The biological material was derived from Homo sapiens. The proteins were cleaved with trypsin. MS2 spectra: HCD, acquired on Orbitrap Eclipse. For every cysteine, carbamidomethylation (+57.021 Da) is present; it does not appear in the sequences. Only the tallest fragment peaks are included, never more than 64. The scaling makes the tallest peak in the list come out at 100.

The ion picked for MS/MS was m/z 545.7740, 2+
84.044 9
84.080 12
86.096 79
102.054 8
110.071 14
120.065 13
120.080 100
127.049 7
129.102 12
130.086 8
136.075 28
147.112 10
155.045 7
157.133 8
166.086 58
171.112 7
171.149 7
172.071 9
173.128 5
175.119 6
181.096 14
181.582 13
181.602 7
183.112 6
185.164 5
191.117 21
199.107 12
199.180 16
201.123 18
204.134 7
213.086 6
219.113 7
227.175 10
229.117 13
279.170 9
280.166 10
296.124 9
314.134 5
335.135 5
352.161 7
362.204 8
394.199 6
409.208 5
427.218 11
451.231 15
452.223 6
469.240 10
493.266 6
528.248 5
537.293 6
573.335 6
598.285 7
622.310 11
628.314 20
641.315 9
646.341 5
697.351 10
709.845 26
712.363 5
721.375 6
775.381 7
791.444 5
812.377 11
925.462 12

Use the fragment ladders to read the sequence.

At charge 2+, a precursor m/z of 545.7740 gives a neutral mass of 1089.533 Da.

For the y series, read from the C-terminus and start from water plus a proton (19.018):
y1 166.086: +147.068 = F
y2 279.170: +113.084 = L/I
y3 394.199: +115.029 = D
y4 493.266: +99.067 = V
y5 622.310: +129.044 = E
y6 721.375: +99.065 = V
Delta mass, final y ion to intact peptide (MH+): 369.17 = unidentified residues

b series from the N-terminal end, starting value H+ (1.007):
b2 172.071: +171.064 = a gap that could be G + N
b 469.240: +297.169 = unidentified residues
b 598.285: +129.045 = E
b 697.351: +99.066 = V
b 812.377: +115.026 = D
b 925.462: +113.085 = L/I
Beyond the last b ion, up to the whole peptide (MH+, less water): 147.07 = F

From b 172.071, y 721.375 and the neutral mass: 198.10 = a gap that could be P + T

These singly charged ions give only part of the sequence: {171.064}{198.10}VEVDLF. Any L could be I.

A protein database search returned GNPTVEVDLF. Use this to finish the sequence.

The gap of 171.064 is GN, calculated 171.064.
The gap of 198.10 is PT, calculated 198.100.
Peptide mass: 1089.534 Da (calculated).

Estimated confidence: very high, 99%
Labelled peaks:
- Imm-E-H2O, 84.04
- Imm-L/I, 86.10
- Imm-E, 102.05
- Imm-F, 120.08
- b2-NH3, 155.05
- y1, 166.09
- internal PT-CO, 171.11
- b2, 172.07
- internal TV-CO, 173.13
- internal PT-H2O, 181.10
- internal TV-H2O, 183.11
- internal PT, 199.11
- internal TV, 201.12
- internal VE, 229.12
- y2, 279.17
- b4-H2O, 352.16
- y3, 394.20
- internal PTVE, 427.22
- b5-H2O, 451.23
- b5, 469.24
- y4, 493.27
- b6, 598.29
- y5, 622.31
- internal PTVEVD, 641.32
- b7, 697.35
- y6, 721.38
- b8, 812.38
- b9, 925.46